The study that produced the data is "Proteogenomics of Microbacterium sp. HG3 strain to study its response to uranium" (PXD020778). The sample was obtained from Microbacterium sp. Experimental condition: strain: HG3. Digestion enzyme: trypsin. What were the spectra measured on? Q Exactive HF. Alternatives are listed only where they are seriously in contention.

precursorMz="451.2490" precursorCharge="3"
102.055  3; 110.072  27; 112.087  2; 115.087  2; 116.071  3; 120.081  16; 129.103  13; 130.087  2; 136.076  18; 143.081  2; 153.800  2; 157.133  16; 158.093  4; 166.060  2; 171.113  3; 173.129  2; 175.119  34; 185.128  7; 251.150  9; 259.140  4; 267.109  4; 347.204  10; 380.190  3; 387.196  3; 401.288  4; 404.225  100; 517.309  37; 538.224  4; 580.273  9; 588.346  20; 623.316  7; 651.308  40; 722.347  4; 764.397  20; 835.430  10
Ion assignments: y1 (175.119), y3 (347.204), y4 (404.225), y5 (517.309), y6 (588.346), b2 (251.150), b3 (380.190), b5 (580.273), b6 (651.308), b7 (764.397), b8 (835.430), y1-NH3 (158.093), y2-NH3 (259.140), y4-NH3 (387.196), a6 (623.316), internal-AA-CO (115.087), internal-AA (143.081), internal-AL-CO (157.133), internal-LG (171.113), internal-AL (185.128), internal-HE (267.109), immonium E (102.055), immonium H (110.072), immonium R-NH3 (112.087)
Shortlist: {"LHEEAALALGATR": "99%"}
Modified residues: none
Share of listed intensity explained: 85%
Backbone bonds with an ion: 9 of 12
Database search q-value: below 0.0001
Order taken from the database: L1-H2, E4-A5, A11-T12